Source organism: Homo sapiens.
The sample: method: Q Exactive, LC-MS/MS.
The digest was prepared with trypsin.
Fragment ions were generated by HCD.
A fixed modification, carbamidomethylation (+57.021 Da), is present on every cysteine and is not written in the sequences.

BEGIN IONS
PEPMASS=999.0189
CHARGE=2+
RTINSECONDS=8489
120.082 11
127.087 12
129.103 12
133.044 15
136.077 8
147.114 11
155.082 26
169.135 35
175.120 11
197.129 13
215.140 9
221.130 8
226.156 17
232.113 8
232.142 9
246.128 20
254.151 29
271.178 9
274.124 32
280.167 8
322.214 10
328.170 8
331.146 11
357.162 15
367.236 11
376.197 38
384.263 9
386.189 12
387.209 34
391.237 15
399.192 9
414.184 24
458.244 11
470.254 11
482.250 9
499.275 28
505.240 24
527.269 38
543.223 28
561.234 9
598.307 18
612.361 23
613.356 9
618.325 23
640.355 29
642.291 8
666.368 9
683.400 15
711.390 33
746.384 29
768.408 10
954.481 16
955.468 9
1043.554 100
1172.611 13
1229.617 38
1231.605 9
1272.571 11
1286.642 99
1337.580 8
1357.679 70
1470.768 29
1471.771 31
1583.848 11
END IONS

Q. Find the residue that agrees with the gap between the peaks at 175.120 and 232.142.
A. That is a gap of 57.022, so it matches glycine (G) (residue mass 57.021).

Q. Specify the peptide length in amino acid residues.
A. A total of 20 residues.

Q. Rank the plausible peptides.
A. {"GPVCLLAGGEPTVQLQ[Deamidated]GSGR": 0.99}

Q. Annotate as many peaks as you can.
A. 175.120 y1 | 232.142 y2 | 376.197 y4 | 505.240 y5 | 618.325 y6 | 746.384 y7 | 1043.554 y10 | 1229.617 y12 | 1286.642 y13 | 1357.679 y14 | 1470.768 y15 | 1583.848 y16 | 155.082 b2 | 254.151 b3 | 414.184 b4 | 527.269 b5 | 640.355 b6 | 711.390 b7 | 768.408 b8 | 954.481 b10 | 127.087 a2 | 226.156 a3 | 386.189 a4 | 499.275 a5 | 612.361 a6 | 683.400 a7 | 169.135 int. PV-CO | 197.129 int. PV | 246.128 int. CL-CO | 274.124 int. CL | 357.162 int. PVC | 387.209 int. CLL | 458.244 int. CLLA | 133.044 immonium C(cam) | 1471.771 y15 M+1

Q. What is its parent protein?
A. Glycerate kinase (GLYCTK, Q8IVS8), residues 400 to 419.

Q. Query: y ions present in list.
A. y1, y2, y4, y5, y6, y7, y10, y12, y13, y14, y15 and y16.